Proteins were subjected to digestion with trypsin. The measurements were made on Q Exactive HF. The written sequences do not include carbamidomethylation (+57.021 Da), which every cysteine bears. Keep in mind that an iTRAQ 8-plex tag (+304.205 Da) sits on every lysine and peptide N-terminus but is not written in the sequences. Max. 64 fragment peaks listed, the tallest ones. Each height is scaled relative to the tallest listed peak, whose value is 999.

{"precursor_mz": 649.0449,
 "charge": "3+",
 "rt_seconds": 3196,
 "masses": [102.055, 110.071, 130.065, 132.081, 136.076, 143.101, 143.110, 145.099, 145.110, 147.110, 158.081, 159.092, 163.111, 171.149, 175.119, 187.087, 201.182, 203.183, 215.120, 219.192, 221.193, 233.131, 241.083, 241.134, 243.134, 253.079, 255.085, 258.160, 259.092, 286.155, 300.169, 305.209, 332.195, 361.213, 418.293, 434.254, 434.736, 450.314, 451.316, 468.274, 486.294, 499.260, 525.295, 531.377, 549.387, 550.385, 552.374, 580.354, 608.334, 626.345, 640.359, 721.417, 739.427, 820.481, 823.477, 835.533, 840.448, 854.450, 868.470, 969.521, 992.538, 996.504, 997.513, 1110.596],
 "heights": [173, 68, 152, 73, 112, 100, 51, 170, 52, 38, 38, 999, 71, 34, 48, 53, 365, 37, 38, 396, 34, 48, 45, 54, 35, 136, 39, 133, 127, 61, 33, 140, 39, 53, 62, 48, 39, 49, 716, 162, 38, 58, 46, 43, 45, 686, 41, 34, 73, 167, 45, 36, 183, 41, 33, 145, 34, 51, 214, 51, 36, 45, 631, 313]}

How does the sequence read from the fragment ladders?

Precursor at m/z 649.0449 and 3+, hence neutral mass 1944.113 Da.

The y ions, taken from the C-terminus, build up from water plus a proton (19.018):
y1 451.316: +432.298 = K(+304.21)
y2 550.385: +99.069 = V
y4 835.533: +285.148 = a gap that fits E + R, or V + W (order open)
Last y ion to MH+: 1109.59 = an open gap

b ions: N-terminus first, starting mass one proton (1.007):
b1 468.274: +467.267 = Y with the terminal +304.21
b2 525.295: +57.021 = G
b3 626.345: +101.050 = T
b4 739.427: +113.082 = L/I
b5 868.470: +129.043 = E
b6 997.513: +129.043 = E
b7 1110.596: +113.083 = L/I

The steps fix YGTLEEL[285.148 Da]VK, where a mass stands for residues that they leave open. L = Leu or Ile.

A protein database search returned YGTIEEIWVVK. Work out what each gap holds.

Gap 285.148 -> WV (285.148)
The whole peptide comes to 1944.118 Da, against 1944.113 measured.

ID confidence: high, 99%
Ions assigned: immonium W = 159.092, y1+ = 451.316, y2+ = 550.385, b6+ = 997.513, b7+ = 1110.596, b5+ = 868.470, b4+ = 739.427, immonium E = 102.055, b3+ = 626.345, b1+ = 468.274, y4+ = 835.533, intact tag = 305.209, int WV-CO = 258.160, int EE = 259.092, immonium Y = 136.076, b3-H2O+ = 608.334, int WV = 286.155, a6+ = 969.521, b2+ = 525.295, int EE-H2O = 241.083, b4-H2O+ = 721.417, int IE = 243.134, int IW = 300.169